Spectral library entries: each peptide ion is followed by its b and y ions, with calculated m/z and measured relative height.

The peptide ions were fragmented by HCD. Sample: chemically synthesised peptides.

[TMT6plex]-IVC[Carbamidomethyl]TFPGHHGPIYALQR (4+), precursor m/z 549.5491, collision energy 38
1054.579 <38> y9
917.520 <100> y8
860.499 <37> y7
850.469 <10> b5
773.414 <5> b12^2+
763.446 <8> y6
746.894 <10> y13^2+
716.872 <4> b11^2+
703.401 <92> b4
674.359 <23> b16^3+
673.360 <74> y12^2+
668.345 <19> b10^2+
650.362 <49> y5
624.833 <10> y11^2+
602.353 <74> b3
596.323 <16> y10^2+
527.793 <44> y9^2+
487.299 <41> y4
449.242 <3> y12^3+
442.323 <92> b2
416.262 <22> y3
343.254 <77> b1
303.178 <12> y2
175.119 <37> y1

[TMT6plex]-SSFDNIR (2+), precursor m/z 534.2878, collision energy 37
893.457 <17> b6
780.373 <83> b5
751.373 <13> y6
666.330 <100> b4
664.341 <4> y5
551.303 <18> b3
517.273 <5> y4
404.234 <16> b2
402.246 <76> y3
317.202 <11> b1
288.203 <7> y2
175.119 <66> y1

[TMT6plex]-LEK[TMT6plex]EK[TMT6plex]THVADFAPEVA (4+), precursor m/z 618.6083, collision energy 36
1029.104 <8> b12^2+
993.585 <5> b11^2+
920.051 <9> b10^2+
862.537 <1> b9^2+
827.019 <3> b8^2+
777.485 <3> b7^2+
761.770 <12> b14^3+
718.756 <4> b13^3+
708.955 <1> b6^2+
686.405 <84> b12^3+
662.726 <59> b11^3+
658.431 <1> b5^2+
613.703 <100> b10^3+
575.361 <9> b9^3+
551.682 <12> b8^3+
518.659 <16> b7^3+
415.219 <5> y4
189.123 <11> y2

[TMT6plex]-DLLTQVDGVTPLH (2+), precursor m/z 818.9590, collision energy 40
1271.704 <2> b10
1170.657 <5> b9
1071.588 <15> b8
1014.567 <14> b7
899.540 <8> b6
800.472 <23> b5
672.413 <17> b4
623.351 <1> y6
571.365 <30> b3
467.261 <5> y4
458.281 <23> b2
366.214 <22> y3
345.197 <24> b1
269.161 <13> y2
156.077 <100> y1

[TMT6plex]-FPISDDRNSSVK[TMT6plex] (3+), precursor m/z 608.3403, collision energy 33
904.461 <3> b6
789.434 <22> b5
763.451 <4> y5
723.891 <29> y11^2+
674.407 <2> b4
649.408 <4> y4
618.823 <2> y9^2+
587.806 <2> b8^2+
587.375 <4> b3
575.307 <1> y8^2+
562.376 <5> y3
530.785 <5> b7^2+
517.793 <100> y7^2+
475.344 <5> y2
460.280 <25> y6^2+
377.239 <25> b1
376.276 <9> y1

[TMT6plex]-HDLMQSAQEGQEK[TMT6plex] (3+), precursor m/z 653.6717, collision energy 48
941.471 <2> b6
854.439 <5> b5
819.441 <4> y5
726.381 <21> b4
690.398 <12> y4
633.377 <4> y3
595.340 <50> b3
505.318 <17> y2
482.256 <100> b2
471.239 <1> b6^2+
427.723 <2> b5^2+
376.276 <31> y1
367.229 <17> b1
363.694 <3> b4^2+
298.174 <18> b3^2+
241.632 <15> b2^2+
184.118 <3> b1^2+

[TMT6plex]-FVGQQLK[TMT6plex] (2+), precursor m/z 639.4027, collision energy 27
901.567 <51> y6
802.498 <76> y5
789.446 <38> b5
745.477 <17> y4
661.387 <30> b4
617.418 <35> y3
533.328 <14> b3
489.360 <31> y2
476.307 <79> b2
377.239 <100> b1
376.276 <67> y1

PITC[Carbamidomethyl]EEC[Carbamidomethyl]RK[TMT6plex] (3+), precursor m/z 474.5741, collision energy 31
662.831 <38> y8^2+
606.289 <100> y7^2+
555.765 <11> y6^2+
475.750 <2> y5^2+
411.229 <3> y4^2+
376.276 <4> y1
346.707 <5> y3^2+
312.192 <1> b3
211.144 <7> b2

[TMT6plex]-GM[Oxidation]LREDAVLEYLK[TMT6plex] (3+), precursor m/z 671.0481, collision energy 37
1308.725 <2> y9
1179.682 <4> y8
1064.655 <33> y7
993.618 <9> y6
947.482 <2> b6
894.550 <33> y5
789.459 <12> y11^2+
781.466 <49> y4
761.892 <9> b11^2+
732.917 <9> y10^2+
680.361 <23> b10^2+
652.423 <77> y3
615.839 <11> b9^2+
559.297 <16> b8^2+
547.311 <4> b3
509.763 <14> b7^2+
497.313 <4> y6^2+
489.360 <68> y2
474.245 <63> b6^2+
434.227 <7> b2
416.731 <2> b5^2+
376.276 <100> y1
352.210 <5> b4^2+
326.715 <2> y3^2+
287.192 <5> b1
245.184 <2> y2^2+